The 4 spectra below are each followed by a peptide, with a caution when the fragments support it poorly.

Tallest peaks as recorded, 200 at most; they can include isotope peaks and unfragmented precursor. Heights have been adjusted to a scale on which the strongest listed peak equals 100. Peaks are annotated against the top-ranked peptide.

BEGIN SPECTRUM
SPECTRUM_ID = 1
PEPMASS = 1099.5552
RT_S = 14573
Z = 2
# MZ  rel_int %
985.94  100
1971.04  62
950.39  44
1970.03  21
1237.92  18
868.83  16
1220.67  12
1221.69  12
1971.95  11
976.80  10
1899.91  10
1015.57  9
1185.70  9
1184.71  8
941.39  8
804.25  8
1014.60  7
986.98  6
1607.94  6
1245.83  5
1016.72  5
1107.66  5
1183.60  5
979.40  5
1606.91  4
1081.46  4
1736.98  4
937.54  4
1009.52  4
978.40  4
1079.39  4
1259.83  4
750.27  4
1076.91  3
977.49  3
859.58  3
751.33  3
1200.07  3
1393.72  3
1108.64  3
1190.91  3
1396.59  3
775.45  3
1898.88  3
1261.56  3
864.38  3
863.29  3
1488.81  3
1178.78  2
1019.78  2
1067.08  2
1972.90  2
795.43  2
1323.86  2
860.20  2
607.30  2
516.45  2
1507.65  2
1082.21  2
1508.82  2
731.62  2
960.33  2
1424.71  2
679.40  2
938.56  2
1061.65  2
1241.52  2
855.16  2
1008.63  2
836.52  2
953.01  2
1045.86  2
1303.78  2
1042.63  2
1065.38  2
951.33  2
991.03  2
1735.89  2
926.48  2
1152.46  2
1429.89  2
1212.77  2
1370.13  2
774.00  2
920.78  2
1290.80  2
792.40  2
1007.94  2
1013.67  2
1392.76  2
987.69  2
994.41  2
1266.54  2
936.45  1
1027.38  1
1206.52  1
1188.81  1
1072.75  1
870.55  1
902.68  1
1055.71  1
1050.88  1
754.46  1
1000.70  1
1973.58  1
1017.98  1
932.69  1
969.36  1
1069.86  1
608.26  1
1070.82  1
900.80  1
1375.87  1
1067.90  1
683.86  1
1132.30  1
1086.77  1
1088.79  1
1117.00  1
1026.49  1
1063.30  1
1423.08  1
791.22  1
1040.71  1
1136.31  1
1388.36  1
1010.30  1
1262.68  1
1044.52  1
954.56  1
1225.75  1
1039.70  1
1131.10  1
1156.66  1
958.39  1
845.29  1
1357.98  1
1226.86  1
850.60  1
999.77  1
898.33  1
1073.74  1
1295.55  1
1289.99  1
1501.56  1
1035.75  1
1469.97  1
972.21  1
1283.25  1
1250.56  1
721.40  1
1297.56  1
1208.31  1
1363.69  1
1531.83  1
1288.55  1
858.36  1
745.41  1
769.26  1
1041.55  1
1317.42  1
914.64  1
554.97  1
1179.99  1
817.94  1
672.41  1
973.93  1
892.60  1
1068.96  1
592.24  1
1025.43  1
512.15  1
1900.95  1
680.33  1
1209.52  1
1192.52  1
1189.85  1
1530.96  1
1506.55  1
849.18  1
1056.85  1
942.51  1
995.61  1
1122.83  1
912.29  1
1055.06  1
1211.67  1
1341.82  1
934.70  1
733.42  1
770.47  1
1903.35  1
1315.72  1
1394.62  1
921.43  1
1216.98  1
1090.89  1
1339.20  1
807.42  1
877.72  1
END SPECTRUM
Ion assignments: 978.40 (y9); 1261.56 (y12 +GLL); 607.30 (b3 +[TMT6plex]-YTL); 937.54 (b6 +NDT); 1107.66 (b8 +GL); 1220.67 (b9 +L); 1507.65 (b12 +GDD); 1606.91 (b13 +V); 1898.88 (b15 +EY); 1970.03 (b16 +A); 977.49 (b7-17); 1259.83 (b10-18); 938.56 (b6 isotope); 1108.64 (b8 isotope); 1221.69 (b9 isotope); 1262.68 (y12 isotope); 1508.82 (b12 isotope)
Assignment: [TMT6plex]-YTLNDTGLLGDDVEYAPL (good, 90%)
Modified residues: a TMT 6/10/11-plex tag on the N-terminus
Monoisotopic mass: 2197.0993 Da
Backbone bonds with an ion: 8 of 17

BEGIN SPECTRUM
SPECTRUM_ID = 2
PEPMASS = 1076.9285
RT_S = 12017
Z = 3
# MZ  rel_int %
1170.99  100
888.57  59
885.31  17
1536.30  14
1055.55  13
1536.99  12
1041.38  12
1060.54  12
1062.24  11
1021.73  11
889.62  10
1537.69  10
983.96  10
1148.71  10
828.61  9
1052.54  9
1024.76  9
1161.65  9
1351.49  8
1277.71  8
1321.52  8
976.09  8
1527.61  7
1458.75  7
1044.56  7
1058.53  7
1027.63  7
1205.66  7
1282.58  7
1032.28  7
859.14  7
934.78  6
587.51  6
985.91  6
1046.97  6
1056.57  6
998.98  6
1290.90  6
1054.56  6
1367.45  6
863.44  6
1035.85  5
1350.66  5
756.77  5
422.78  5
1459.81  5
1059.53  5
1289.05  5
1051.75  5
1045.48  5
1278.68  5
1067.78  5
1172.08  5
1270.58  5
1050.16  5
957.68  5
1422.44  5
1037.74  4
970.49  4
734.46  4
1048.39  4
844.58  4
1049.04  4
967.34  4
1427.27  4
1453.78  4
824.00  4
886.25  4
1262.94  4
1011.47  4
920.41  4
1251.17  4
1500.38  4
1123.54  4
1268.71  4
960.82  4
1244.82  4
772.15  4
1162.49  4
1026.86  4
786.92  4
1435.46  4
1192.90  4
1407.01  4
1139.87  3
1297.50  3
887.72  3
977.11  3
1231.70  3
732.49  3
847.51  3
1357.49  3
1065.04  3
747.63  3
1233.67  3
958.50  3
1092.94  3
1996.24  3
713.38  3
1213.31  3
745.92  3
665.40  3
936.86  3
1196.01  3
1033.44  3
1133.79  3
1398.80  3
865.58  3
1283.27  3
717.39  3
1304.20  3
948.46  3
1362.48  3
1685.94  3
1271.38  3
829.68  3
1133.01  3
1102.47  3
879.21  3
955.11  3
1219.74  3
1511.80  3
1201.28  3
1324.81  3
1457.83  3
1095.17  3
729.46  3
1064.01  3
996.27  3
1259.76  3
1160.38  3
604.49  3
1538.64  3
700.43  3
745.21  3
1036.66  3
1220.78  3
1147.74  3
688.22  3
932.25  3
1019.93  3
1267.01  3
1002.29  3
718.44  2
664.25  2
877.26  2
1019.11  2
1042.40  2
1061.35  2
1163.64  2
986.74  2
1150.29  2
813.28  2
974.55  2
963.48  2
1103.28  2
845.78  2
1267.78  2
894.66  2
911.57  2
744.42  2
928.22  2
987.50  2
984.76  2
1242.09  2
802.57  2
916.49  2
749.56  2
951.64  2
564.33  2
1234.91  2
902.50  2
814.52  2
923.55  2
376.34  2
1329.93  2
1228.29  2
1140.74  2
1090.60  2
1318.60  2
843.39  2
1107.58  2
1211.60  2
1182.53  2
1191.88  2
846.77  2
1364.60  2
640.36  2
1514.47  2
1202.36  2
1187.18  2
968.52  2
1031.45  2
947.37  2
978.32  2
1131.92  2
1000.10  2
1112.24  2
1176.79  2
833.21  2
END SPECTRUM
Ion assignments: 376.34 (y1 +K[TMT6plex]); 564.33 (y3 +MG); 665.40 (y4 +T); 1277.71 (y10); 1170.99 (y19^2); 1321.52 (y21^2 +WD); 587.51 (b1 +[TMT6plex]-K[TMT6plex]); 888.57 (b3 +WD); 1511.80 (b8); 1024.76 (b13^2); 1161.65 (y19-18^2); 889.62 (b3 isotope)
Assignment: [TMT6plex]-K[TMT6plex]WDPFYSEILGRPTTLAETMGK[TMT6plex] with an M+1 precursor (tentative, 60%)

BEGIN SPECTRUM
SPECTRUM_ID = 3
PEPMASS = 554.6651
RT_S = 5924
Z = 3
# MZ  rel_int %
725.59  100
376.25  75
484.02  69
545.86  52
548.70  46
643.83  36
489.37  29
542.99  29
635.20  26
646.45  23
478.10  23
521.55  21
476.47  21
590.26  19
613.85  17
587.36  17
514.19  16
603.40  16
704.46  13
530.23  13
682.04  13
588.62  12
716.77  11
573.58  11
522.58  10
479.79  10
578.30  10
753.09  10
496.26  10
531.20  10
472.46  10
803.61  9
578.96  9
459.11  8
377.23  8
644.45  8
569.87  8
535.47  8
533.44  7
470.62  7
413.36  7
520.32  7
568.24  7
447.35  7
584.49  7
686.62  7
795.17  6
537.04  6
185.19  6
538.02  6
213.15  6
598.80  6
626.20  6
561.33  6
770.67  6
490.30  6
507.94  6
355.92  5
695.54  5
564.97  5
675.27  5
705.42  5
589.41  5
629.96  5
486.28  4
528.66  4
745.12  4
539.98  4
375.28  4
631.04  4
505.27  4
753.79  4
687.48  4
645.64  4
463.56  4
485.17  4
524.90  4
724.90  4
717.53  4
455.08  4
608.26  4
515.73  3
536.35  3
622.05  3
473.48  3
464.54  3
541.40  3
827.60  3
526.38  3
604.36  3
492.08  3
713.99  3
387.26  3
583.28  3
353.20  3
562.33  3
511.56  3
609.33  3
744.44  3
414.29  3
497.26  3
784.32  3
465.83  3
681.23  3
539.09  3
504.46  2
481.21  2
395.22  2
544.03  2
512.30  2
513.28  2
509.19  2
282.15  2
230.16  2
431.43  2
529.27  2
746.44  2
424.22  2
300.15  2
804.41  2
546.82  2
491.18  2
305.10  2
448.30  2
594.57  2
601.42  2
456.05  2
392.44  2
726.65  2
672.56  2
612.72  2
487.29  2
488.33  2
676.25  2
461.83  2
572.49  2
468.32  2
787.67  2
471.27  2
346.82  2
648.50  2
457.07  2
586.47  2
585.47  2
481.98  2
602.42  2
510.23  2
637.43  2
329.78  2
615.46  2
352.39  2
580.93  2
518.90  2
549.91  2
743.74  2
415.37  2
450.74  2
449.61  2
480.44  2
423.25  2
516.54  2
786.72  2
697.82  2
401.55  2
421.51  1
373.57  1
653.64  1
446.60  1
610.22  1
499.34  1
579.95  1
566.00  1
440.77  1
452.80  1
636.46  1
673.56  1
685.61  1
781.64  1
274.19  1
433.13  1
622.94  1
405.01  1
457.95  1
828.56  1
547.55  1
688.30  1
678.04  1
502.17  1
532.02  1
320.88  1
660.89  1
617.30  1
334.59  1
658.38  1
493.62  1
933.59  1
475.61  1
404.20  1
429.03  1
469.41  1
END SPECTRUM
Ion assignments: 376.25 (y1 +K[TMT6plex]); 489.37 (y2 +I); 603.40 (y3 +N); 704.46 (y4 +T); 646.45 (y7^2 +DDK[TMT6plex]); 682.04 (y8^2 +A); 725.59 (y9^2 +S); 484.02 (y9^3); 213.15 (b2 +VL); 300.15 (b3 +S); 486.28 (b5 +AD); 479.79 (b7^2 +DK[TMT6plex]); 530.23 (b8^2 +T); 587.36 (b9^2 +N); 643.83 (b10^2 +I); 578.30 (b9-18^2); 548.70 (parent-18^3); 377.23 (y1 isotope); 487.29 (b5 isotope); 490.30 (y2 isotope); 604.36 (y3 isotope); 705.42 (y4 isotope)
Assignment: VLSADDK[TMT6plex]TNIK[TMT6plex] (firm, 99%)
Modified residues: a TMT 6/10/11-plex tag on K7 and a TMT 6/10/11-plex tag on K11
Monoisotopic mass: 1660.9765 Da
Backbone bonds with an ion: 8 of 10

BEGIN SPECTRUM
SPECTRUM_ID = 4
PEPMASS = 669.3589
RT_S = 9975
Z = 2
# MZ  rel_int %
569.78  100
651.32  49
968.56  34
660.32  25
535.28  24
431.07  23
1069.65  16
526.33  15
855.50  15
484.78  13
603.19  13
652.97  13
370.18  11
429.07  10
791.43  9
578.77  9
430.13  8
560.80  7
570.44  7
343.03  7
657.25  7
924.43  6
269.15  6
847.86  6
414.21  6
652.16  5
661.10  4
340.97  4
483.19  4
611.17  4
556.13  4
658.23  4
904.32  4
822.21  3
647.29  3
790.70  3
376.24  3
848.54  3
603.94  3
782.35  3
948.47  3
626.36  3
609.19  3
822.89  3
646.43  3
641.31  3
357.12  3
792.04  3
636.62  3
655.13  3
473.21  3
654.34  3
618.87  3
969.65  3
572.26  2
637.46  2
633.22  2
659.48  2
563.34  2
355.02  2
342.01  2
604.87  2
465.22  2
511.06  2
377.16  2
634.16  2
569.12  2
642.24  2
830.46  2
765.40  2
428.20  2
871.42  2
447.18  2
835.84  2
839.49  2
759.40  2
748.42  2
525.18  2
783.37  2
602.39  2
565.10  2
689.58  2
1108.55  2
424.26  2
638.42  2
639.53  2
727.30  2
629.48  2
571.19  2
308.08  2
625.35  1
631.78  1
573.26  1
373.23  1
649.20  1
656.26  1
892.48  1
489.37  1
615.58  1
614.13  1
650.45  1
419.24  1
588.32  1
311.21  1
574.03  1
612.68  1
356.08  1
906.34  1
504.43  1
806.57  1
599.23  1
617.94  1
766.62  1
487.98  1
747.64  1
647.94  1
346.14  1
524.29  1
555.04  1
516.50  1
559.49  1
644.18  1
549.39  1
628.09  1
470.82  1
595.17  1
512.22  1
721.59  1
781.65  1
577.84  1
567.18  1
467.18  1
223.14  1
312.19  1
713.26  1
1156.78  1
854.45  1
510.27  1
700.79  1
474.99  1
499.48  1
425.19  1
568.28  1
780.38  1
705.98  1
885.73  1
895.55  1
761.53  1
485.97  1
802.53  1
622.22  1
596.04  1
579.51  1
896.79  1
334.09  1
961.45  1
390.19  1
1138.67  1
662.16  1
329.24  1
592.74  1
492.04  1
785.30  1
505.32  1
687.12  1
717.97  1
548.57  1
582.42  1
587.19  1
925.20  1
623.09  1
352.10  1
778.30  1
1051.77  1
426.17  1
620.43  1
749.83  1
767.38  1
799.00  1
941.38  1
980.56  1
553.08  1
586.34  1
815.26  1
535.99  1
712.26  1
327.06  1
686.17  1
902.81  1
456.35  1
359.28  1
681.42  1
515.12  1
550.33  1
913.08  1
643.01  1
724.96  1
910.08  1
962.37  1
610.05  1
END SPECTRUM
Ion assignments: 269.15 (y2 +SY); 370.18 (y3 +T); 483.19 (y4 +I); 924.43 (y8); 414.21 (b2 +[TMT6plex]-AL); 626.36 (b4 +PD); 855.50 (b6 +TQ); 968.56 (b7 +I); 1069.65 (b8 +T); 465.22 (y4-18); 660.32 (parent-18^2); 969.65 (b7 isotope)
Assignment: [TMT6plex]-ALPDTQITSY (firm, 99%)
Modified residues: a TMT 6/10/11-plex tag on the N-terminus
Monoisotopic mass: 1336.7077 Da
Backbone bonds with an ion: 5 of 9

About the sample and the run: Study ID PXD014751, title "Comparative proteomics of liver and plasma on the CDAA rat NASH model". Source organism: Rattus norvegicus. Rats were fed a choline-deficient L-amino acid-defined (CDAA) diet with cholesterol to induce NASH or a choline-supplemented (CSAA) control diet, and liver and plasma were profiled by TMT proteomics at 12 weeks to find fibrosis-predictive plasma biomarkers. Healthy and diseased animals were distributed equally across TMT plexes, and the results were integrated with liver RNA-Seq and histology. Conditions of this sample: strain: Han Wistar (RjHan:WI); time: 12 weeks on diet; diet: CDAA and CSAA animals mixed in one TMT plex. For digestion, trypsin was used. Fragment spectra were generated by CID and measured on Orbitrap Fusion Lumos. Fragments were measured at unit resolution, so match them within 0.5 m/z.